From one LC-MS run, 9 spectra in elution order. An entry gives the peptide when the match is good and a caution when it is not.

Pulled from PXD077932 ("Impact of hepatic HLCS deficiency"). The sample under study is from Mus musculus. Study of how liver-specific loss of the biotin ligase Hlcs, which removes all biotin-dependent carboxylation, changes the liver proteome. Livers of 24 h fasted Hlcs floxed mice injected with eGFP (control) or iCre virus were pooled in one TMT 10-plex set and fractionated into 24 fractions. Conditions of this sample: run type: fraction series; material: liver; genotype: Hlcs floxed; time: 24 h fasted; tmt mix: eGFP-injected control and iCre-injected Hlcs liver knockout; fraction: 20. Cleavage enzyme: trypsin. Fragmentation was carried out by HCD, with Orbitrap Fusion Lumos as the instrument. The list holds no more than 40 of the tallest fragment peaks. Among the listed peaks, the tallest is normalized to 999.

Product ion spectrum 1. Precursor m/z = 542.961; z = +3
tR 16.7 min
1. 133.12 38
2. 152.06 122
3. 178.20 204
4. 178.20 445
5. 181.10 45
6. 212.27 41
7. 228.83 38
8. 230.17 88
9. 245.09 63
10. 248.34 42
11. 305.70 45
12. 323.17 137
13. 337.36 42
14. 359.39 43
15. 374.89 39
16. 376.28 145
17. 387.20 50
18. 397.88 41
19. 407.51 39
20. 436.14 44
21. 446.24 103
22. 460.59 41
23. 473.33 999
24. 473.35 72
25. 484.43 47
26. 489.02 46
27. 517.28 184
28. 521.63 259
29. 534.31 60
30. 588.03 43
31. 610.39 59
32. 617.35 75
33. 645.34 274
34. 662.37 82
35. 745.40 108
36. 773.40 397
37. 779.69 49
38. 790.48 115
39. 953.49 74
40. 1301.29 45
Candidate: [TMT6plex]-SEAQQPM[Oxidation]HPK[TMT6plex] (good)
PTMs: a TMT 6/10/11-plex tag on the N-terminus, oxidation on M7 and a TMT 6/10/11-plex tag on K10; Calculated monoisotopic mass: 1625.8601 Da; Bond coverage: 7 of 9; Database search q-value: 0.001
Explained peaks:
473.33	y(2)
773.40	b(5)
645.34	b(4)
521.63	precursor-CH4SO³⁺
517.28	b(3)
376.28	y(1)
790.48	y(5)-CH4SO
745.40	a(5)
446.24	b(2)
230.17	cleaved tag
617.35	a(4)
953.49	b(7)-CH4SO
245.09	internal PM[Oxidation]
610.39	y(3)
305.70	y(3)²⁺

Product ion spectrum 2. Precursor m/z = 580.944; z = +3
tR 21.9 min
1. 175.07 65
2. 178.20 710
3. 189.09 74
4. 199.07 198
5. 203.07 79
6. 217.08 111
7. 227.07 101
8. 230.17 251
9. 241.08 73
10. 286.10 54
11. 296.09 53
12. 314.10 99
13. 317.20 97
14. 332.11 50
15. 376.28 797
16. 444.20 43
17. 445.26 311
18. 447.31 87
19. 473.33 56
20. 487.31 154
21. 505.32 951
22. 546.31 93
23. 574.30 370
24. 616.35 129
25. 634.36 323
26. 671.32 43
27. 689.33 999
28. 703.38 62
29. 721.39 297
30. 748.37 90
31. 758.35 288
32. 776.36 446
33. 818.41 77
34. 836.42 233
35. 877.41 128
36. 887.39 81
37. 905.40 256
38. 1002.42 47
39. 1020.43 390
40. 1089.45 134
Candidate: [TMT6plex]-SQEDSEDSEEK[TMT6plex] (firm)
PTMs: a TMT 6/10/11-plex tag on the N-terminus and a TMT 6/10/11-plex tag on K11; Calculated monoisotopic mass: 1739.8103 Da; Bond coverage: 10 of 10; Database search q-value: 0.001
Explained peaks:
689.33	b(4)
505.32	y(2)
376.28	y(1)
776.36	b(5)
1020.43	b(7)
574.30	b(3)
634.36	y(3)
445.26	b(2)
721.39	y(4)
758.35	b(5)-H2O
905.40	b(6)
230.17	cleaved tag
836.42	y(5)
199.07	internal SE-H2O
487.31	y(2)-H2O
1089.45	b(8)-H2O
616.35	y(3)-H2O
877.41	a(6)
217.08	internal SE
314.10	internal EDS-H2O
317.20	b(1)
546.31	a(3)
748.37	a(5)
887.39	b(6)-H2O
203.07	internal DS
818.41	y(5)-H2O
189.09	internal SE-CO
175.07	internal DS-CO
703.38	y(4)-H2O
332.11	internal EDS
1002.42	b(7)-H2O
671.32	b(4)-H2O

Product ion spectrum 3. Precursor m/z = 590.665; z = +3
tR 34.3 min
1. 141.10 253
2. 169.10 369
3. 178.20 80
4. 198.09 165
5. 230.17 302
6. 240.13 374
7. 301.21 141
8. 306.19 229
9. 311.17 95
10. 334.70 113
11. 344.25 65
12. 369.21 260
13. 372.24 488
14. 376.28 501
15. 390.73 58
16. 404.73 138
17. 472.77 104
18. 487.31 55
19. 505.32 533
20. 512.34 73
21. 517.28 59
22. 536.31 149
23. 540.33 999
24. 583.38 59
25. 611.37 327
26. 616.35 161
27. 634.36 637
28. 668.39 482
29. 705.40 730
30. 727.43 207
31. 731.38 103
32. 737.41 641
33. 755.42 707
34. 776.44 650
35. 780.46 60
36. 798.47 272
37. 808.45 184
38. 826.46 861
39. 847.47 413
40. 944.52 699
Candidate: [TMT6plex]-AAPAAGSAPAAAEEK[TMT6plex] (firm)
PTMs: a TMT 6/10/11-plex tag on the N-terminus and a TMT 6/10/11-plex tag on K15; Calculated monoisotopic mass: 1768.9725 Da; Bond coverage: 13 of 14; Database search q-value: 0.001
Explained peaks:
540.33	b(4)
826.46	b(8)
705.40	y(4)
755.42	b(7)
944.52	y(7)
776.44	y(5)
737.41	b(7)-H2O
634.36	y(3)
505.32	y(2)
376.28	y(1)
372.24	b(2)
668.39	b(6)
847.47	y(6)
240.13	internal APA
169.10	internal AP
611.37	b(5)
230.17	cleaved tag
798.47	a(8)
141.10	internal AP-CO
727.43	a(7)
808.45	b(8)-H2O
616.35	y(3)-H2O
301.21	b(1)
472.77	y(7)²⁺
311.17	internal APAA
512.34	a(4)
344.25	a(2)
583.38	a(5)
487.31	y(2)-H2O

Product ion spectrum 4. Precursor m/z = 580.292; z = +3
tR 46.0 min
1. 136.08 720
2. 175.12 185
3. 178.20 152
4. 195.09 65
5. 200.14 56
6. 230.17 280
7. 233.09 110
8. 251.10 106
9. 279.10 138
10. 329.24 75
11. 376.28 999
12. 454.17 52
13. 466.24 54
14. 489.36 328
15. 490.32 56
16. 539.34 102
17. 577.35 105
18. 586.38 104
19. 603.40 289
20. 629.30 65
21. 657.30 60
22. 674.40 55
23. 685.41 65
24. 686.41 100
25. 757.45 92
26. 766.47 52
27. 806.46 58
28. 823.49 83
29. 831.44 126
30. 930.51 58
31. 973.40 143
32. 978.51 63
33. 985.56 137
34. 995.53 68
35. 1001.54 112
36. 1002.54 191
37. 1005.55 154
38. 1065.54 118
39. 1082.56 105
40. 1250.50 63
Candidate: YDIAGHSGDGYNIK[TMT6plex] (firm)
PTMs: a TMT 6/10/11-plex tag on K14; Calculated monoisotopic mass: 1737.8525 Da; Bond coverage: 8 of 13; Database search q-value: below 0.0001
Explained peaks:
376.28	y(1)
136.08	imm. Y
489.36	y(2)
603.40	y(3)
230.17	cleaved tag
973.40	b(10)
279.10	b(2)
1065.54	y(8)-NH3
251.10	a(2)
1082.56	y(8)
586.38	y(3)-NH3
823.49	y(5)
995.53	y(7)
629.30	a(6)
195.09	internal GH
1250.50	b(12)
978.51	y(7)-NH3
657.30	b(6)
806.46	y(5)-NH3
766.47	y(4)

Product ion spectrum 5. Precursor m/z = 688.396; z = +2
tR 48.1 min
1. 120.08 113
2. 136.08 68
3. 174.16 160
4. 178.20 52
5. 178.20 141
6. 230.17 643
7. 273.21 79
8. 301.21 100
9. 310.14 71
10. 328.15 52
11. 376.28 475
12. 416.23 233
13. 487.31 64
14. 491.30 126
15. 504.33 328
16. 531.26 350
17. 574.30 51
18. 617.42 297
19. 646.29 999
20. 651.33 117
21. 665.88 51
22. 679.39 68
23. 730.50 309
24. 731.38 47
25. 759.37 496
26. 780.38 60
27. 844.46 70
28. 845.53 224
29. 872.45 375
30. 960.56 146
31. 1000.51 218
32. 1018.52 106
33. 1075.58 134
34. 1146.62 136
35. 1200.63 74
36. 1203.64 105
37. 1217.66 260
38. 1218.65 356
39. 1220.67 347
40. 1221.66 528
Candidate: [TMT6plex]-ADDDIIQK[TMT6plex] (firm)
PTMs: a TMT 6/10/11-plex tag on the N-terminus and a TMT 6/10/11-plex tag on K8; Calculated monoisotopic mass: 1374.7760 Da; Bond coverage: 7 of 7; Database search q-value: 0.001
Explained peaks:
646.29	b(4)
230.17	cleaved tag
759.37	b(5)
376.28	y(1)
872.45	b(6)
531.26	b(3)
504.33	y(2)
730.50	y(4)
617.42	y(3)
416.23	b(2)
845.53	y(5)
1000.51	b(7)
960.56	y(6)
1075.58	y(7)
301.21	b(1)
273.21	a(1)
844.46	a(6)
679.39	precursor-H2O²⁺
487.31	y(2)-NH3
731.38	a(5)

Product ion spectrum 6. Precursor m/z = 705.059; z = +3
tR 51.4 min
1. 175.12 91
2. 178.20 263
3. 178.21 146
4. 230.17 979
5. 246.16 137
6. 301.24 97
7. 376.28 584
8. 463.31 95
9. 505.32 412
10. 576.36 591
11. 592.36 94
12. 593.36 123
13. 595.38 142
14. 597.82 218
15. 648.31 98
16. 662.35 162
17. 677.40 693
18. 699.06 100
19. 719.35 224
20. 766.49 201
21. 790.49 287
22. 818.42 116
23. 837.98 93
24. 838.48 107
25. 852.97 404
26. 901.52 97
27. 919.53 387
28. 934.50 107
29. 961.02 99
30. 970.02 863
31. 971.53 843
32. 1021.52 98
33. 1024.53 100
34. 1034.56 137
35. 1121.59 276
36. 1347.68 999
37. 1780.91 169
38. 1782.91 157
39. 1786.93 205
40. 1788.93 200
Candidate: none found

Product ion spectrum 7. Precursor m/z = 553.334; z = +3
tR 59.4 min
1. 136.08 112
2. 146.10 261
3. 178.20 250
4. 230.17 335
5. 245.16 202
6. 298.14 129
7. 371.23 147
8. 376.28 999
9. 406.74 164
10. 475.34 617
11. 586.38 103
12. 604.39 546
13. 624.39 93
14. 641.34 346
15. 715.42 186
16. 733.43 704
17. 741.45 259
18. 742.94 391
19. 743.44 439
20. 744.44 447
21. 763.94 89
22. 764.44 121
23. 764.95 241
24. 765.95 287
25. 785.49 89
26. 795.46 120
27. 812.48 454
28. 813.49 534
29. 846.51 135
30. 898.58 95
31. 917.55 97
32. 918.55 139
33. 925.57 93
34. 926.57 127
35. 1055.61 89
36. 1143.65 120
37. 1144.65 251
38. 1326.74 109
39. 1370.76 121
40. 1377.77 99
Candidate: [TMT6plex]-RLP[Oxidation]EAIEEVK[TMT6plex] (tentative)
Explained peaks:
376.28	y(1)
733.43	y(4)
475.34	y(2)
604.39	y(3)
812.48	b(5)
230.17	cleaved tag
741.45	b(4)
715.42	y(4)-H2O
406.74	b(5)²⁺
371.23	b(4)²⁺
846.51	y(5)
795.46	b(5)-NH3
586.38	y(3)-H2O
917.55	y(6)
925.57	b(6)

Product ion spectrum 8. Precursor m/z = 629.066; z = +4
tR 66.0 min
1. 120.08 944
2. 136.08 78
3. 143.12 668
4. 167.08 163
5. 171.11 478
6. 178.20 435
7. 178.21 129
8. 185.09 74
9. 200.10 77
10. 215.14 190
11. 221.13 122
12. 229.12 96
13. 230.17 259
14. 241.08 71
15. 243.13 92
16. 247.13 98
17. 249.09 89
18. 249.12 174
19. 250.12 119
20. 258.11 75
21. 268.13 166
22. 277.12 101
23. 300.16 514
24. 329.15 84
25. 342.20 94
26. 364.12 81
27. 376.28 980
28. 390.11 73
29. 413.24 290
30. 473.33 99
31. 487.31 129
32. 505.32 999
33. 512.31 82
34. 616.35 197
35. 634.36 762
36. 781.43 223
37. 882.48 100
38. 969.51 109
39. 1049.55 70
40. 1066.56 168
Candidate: AVEIVAQEM[Oxidation]MTDLPSTFEEK[TMT6plex] (tentative); AVEIVAQEMM[Oxidation]TDLPSTFEEK[TMT6plex] (tentative)
Same sequence; the site is what is uncertain.
Explained peaks under the best match:
505.32	y(2)
376.28	y(1)
120.08	imm. F
634.36	y(3)
143.12	a(2)
300.16	b(3)
171.11	b(2)
413.24	b(4)
230.17	cleaved tag
781.43	y(4)
616.35	y(3)-H2O
215.14	internal EI-CO
249.12	internal TF
1066.56	y(7)
167.08	internal PS-H2O
487.31	y(2)-H2O
221.13	internal TF-CO
969.51	y(6)
277.12	internal FE
882.48	y(5)
229.12	internal VE
342.20	internal VEI
243.13	internal EI
329.15	internal AQE
512.31	b(5)
200.10	internal AQ
258.11	internal QE
185.09	internal PS

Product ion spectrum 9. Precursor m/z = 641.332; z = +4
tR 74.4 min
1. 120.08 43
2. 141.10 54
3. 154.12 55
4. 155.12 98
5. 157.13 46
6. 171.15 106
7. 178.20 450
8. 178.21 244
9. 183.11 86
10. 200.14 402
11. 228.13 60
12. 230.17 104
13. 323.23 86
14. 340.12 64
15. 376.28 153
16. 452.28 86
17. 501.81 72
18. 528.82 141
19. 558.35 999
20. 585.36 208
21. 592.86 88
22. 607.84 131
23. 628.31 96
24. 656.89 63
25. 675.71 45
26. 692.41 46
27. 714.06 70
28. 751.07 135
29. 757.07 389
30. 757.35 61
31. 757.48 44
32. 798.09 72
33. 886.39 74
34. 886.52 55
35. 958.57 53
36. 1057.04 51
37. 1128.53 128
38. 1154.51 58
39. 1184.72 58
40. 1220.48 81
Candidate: no confident match